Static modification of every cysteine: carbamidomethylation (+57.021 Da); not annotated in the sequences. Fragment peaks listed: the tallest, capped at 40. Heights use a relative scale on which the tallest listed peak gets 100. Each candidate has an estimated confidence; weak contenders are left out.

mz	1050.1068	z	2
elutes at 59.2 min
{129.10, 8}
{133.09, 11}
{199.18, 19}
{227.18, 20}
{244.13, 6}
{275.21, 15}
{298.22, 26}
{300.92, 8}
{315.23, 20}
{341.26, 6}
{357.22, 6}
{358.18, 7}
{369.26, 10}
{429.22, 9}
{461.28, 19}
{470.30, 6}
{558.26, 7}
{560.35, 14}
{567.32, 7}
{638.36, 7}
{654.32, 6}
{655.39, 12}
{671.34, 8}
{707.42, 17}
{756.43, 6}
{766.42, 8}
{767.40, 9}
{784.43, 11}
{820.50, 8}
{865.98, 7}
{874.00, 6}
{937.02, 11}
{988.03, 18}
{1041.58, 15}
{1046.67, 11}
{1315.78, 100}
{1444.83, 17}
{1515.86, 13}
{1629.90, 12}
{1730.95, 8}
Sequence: LIAATNAEPGDLLLFVADKK (very high)
Modifications: none
Chemical formula: C96H159N23O29
Calculated monoisotopic mass: 2098.1674 Da
Precursor error: +15.1 ppm
Matched intensity: 83%
Observed mass: 2098.199 Da
Fragment annotation:
y1-18: 129.10
a2: 199.18
b2: 227.18
DK internal: 244.13
y2: 275.21
b3: 298.22
a4: 341.26
IAAT internal: 357.22
AATN internal: 358.18
b4: 369.26
y4: 461.28
b5: 470.30
y5: 560.35
b6-17: 567.32
b7-17: 638.36
b7: 655.39
y6: 707.42
a8: 756.43
b8-18: 766.42
b8-17: 767.40
b8: 784.43
y7: 820.50
y16^2: 865.98
y18^2: 937.02
precursor-17^2: 1041.58
y9: 1046.67
y12: 1315.78
y13: 1444.83
y14: 1515.86
y15: 1629.90
y16: 1730.95

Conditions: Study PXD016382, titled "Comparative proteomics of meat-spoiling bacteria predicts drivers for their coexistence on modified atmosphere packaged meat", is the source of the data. Experimental condition: material: bacterial cells; medium: meat simulation medium; time: exponential growth phase. Digest: trypsin. Fragment spectra were generated by HCD and measured on Q Exactive HF-X.